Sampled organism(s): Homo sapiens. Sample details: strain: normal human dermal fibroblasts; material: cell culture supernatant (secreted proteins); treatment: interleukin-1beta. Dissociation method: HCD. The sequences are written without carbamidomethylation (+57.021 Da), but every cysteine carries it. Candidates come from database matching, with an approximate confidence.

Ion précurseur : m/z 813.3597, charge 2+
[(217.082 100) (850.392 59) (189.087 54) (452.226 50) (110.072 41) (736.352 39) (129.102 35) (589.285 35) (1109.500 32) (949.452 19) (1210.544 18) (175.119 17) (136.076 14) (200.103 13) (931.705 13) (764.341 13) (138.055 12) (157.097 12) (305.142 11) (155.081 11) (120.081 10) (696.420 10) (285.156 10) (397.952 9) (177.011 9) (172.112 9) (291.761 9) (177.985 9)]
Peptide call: SEAQTCVNFHGGYR
Confidence: almost certain, 99%
Theoretical neutral mass: 1624.7052 Da
Neutral mass: 1624.705 Da
Residues whose order the peaks leave open: S1-E2, A3-Q4, C6-V7, G11-Y13
Peak identities:
* 110.07 = Imm-H
* 120.08 = Imm-F
* 136.08 = Imm-Y
* 175.12 = y1
* 189.09 = a2
* 200.10 = internal-AQ
* 217.08 = b2
* 452.23 = y4
* 589.29 = y5
* 736.35 = y6
* 850.39 = y7
* 1109.50 = y9
* 1210.54 = y10